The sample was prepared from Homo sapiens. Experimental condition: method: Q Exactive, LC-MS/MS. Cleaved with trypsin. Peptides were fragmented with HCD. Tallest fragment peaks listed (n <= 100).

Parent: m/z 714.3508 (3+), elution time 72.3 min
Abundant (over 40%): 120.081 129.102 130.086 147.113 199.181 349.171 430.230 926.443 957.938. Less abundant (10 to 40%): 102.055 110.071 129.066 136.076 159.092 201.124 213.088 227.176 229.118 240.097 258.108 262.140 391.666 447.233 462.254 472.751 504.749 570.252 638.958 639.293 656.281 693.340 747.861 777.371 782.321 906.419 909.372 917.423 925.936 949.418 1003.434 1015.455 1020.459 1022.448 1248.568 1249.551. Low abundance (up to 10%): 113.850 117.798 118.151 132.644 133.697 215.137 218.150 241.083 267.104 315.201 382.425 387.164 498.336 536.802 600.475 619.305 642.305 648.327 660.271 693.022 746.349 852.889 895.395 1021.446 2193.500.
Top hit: ILPRM[Oxidation]HEDINEEWISDK
Estimated probability: 99%
Not ruled out: none
Molecular formula: C93H145N25O31S
Share of listed intensity explained: 63%
From protein: NADH-ubiquinone oxidoreductase 75 kDa subunit, mitochondrial (NDUFS1, P28331)
Residues: 273-289
Organism: Homo sapiens
Residues whose order the peaks leave open: P3-E7
Annotated peaks:
a2: 199.181
y1: 147.113
y15^2+: 957.938
y1-H2O: 129.102
y15-CH4SO^2+ 13C: 926.443
y3: 349.171
y1-NH3: 130.086
y8: 1020.459
y15^3+ 13C: 639.293
imm. H: 110.071
y15-CH4SO^2+: 925.936
b2: 227.176
b8^2+: 504.749
IS internal: 201.124
imm. W: 159.092
DI internal: 229.118
y15^3+: 638.958
y6: 777.371
y7: 906.419
PRM[Oxidation]HED internal: 782.321
imm. E: 102.055
y10: 1248.568
y4: 462.254
y8-NH3: 1003.434
b7^2+: 447.233
y2: 262.140
y15-NH3^2+: 949.418
y5: 648.327